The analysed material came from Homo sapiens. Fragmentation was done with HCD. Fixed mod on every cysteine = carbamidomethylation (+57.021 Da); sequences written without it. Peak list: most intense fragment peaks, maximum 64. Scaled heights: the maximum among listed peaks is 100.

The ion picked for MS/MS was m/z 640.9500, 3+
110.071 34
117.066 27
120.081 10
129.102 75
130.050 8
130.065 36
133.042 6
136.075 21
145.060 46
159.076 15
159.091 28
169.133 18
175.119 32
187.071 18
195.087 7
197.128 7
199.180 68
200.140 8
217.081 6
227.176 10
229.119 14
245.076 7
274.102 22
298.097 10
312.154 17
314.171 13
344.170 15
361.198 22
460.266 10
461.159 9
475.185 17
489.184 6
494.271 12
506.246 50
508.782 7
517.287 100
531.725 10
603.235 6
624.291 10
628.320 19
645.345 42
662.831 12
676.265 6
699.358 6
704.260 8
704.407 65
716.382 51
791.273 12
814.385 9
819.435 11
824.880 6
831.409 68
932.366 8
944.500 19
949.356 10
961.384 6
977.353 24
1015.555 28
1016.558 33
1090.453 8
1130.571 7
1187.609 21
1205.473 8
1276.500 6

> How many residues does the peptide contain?
The peptide has 16 residues.

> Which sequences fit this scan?
SGEYCHGWLDAQGVWR
Confidence: probable, 90%

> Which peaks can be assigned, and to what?
immonium H = 110.07 | a2 = 117.07 | immonium C(cam) = 133.04 | immonium Y = 136.08 | b2 = 145.06 | internal GE-CO = 159.08 | immonium W = 159.09 | y1 = 175.12 | internal GE = 187.07 | internal HG = 195.09 | internal LD = 229.12 | b3 = 274.10 | internal CH = 298.10 | y2-NH3 = 344.17 | y2 = 361.20 | y3 = 460.27 | internal YCH = 461.16 | b8++ = 489.18 | y4 = 517.29 | b10++ = 603.24 | y5-NH3 = 628.32 | y5 = 645.35 | y11++ = 662.83 | y6-NH3 = 699.36 | y6 = 716.38 | b7 = 791.27 | y7-NH3 = 814.39 | y7 = 831.41 | y8 = 944.50 | a8 = 949.36 | b8 = 977.35 | b9 = 1090.45 | y9 = 1130.57 | y10 = 1187.61 | b10 = 1205.47 | b11 = 1276.50

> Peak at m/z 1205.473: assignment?
The annotation at m/z 1205.473 is b10, which stands for the first 10 residues (SGEYCHGWLD), charge 1+.